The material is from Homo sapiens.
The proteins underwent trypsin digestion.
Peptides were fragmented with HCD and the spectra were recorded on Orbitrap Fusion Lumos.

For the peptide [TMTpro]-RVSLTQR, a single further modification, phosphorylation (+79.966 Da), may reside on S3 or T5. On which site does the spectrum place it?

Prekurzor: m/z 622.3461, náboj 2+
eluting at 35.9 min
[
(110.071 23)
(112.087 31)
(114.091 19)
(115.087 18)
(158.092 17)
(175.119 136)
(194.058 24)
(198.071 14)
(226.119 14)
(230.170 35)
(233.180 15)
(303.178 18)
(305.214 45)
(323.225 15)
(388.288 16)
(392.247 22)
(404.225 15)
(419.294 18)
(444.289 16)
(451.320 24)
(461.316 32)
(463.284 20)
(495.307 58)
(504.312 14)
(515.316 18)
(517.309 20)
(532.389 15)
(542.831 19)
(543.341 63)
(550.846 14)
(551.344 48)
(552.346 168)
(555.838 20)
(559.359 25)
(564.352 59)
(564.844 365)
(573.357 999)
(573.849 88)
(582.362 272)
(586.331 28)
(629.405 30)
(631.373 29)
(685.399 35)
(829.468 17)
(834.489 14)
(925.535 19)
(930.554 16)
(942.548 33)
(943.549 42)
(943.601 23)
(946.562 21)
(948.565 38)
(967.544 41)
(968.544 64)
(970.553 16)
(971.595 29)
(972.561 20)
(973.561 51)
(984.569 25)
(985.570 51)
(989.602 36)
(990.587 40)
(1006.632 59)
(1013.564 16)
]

Supporting ion data: y3 at 404.225 and y4 at 517.309. Fit: S3, not T5. Modified at S3: [TMTpro]-RVS[Phospho]LTQR.

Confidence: 99%
Fragment matches: y1 = 175.119 | y2 = 303.178 | y3 = 404.225 | y4 = 517.309 | b1 = 461.316 | y1-NH3 = 158.092 | y5-H3PO4 = 586.331 | y6-H3PO4 = 685.399 | b3-H3PO4 = 629.405 | b6-H3PO4 = 971.595 | a2 = 532.389 | precursor-H3PO4++ = 573.357 | imm(R-NH3) = 112.087 | cleaved tag = 305.214